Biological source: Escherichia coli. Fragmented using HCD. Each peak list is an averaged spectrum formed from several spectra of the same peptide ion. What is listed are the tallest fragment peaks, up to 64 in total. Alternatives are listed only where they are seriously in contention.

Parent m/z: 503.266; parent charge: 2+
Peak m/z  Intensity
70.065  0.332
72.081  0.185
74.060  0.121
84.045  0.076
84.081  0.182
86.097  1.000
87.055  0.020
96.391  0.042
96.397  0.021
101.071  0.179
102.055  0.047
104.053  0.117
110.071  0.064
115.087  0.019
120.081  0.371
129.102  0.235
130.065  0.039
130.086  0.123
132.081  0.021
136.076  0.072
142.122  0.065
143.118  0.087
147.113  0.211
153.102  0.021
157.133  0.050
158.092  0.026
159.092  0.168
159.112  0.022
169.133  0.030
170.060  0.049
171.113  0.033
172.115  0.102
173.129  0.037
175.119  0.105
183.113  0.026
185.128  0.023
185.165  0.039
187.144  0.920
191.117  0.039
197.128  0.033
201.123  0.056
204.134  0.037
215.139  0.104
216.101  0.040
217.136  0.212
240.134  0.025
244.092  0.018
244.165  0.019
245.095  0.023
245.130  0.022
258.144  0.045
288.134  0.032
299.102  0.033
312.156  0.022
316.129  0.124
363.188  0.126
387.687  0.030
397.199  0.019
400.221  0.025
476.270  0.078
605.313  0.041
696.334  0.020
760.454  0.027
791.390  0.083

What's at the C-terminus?
Lysine (K)

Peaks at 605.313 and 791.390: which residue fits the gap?
The gap is 186.077, which matches tryptophan (W), residue mass 186.079.

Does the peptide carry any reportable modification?
No, nothing to report.

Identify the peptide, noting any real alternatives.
{"TIWEISEK": "99%"}

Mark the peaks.
a1 74.060
imm(E-H2O) 84.045
imm(K-NH3) 84.081
imm(L/I) 86.097
imm(E) 102.055
y1-H2O 129.102
y1-NH3 130.086
y1 147.113
imm(W) 159.092
int. IS-CO 173.129
int. IS-H2O 183.113
a2 187.144
b2-H2O 197.128
int. IS 201.123
b2 215.139
y2-H2O 258.144
int. WE-CO 288.134
int. WE 316.129
y3 363.188
y6-NH3^2 387.687
y4 476.270
y5 605.313
y6 791.390

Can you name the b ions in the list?
b2.

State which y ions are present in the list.
y1, y3, y4, y5 and y6.